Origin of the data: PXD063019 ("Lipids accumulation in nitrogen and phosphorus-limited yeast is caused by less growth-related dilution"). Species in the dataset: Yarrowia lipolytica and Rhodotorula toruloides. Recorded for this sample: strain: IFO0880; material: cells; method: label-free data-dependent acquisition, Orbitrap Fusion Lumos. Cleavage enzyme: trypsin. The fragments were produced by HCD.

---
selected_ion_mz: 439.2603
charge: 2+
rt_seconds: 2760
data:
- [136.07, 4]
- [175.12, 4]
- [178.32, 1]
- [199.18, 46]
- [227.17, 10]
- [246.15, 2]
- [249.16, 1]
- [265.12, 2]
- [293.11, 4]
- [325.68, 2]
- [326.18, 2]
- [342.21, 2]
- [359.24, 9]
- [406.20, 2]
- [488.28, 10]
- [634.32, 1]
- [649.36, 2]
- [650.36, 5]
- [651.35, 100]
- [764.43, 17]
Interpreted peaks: 136.07 Y immonium, 175.12 y1, 199.18 a2, 227.17 b2, 246.15 y2, 265.12 internal YE-CO, 293.11 internal YE, 326.18 y5²⁺, 342.21 y3-NH3, 359.24 y3, 406.20 internal IYE, 488.28 y4, 634.32 y5-NH3, 651.35 y5, 764.43 y6
Hits: {"IIYELAR": "99%"}
Mass error: -1.0 ppm | Bond coverage: 6 of 6 | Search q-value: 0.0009 | Measured neutral mass: 876.506 Da